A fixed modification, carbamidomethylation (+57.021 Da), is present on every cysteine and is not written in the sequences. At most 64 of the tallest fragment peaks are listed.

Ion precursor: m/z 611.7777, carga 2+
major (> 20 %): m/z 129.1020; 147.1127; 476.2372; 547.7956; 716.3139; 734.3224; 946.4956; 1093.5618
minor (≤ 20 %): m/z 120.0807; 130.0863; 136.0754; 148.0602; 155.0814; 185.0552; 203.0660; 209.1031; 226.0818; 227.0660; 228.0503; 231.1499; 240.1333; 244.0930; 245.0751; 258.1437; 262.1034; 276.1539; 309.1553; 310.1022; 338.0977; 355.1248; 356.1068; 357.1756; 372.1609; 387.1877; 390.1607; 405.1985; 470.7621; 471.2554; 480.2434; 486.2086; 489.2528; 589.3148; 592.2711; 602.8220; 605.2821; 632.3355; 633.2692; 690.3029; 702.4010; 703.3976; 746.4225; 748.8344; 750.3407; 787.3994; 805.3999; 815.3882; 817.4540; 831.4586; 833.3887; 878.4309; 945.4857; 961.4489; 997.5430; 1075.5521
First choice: AHYGGFTVQNE
Match probability: 0.99
Modified residues: none; Calculated monoisotopic mass: 1221.5415 Da; Precursor error: -0.5 ppm; Protein's organism: Homo sapiens; Peptide ends: one end was not made by the enzyme
Fragment assignments: b7-H2O (716.31), b7 (734.32), b2 (209.10), b3 (372.16), Imm-F (120.08), b8-H2O (815.39), y2 (262.10), b6 (633.27), y2-NH3 (245.08), b8 (833.39), Imm-Y (136.08), y2-H2O (244.09), y1 (148.06), a8 (805.40), b9 (961.45), b5 (486.21), a6 (605.28), y3 (390.16)

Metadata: In terms of species, the sample is from Homo sapiens. The study compares the secreted proteome of human bone marrow mesenchymal stromal cells with that of leukocyte- and platelet-rich fibrin, an established growth-factor therapy, in the context of wound healing and regeneration. Conditioned media from three donors per group were analysed by label-free quantitative proteomics, with an additional pooled sample per group. Sample details: material: L-PRF conditioned medium; extract: conditioned medium, 3 kDa ultrafiltration. Digestion was done with trypsin. Which instrument and fragmentation? LTQ Orbitrap Elite and HCD.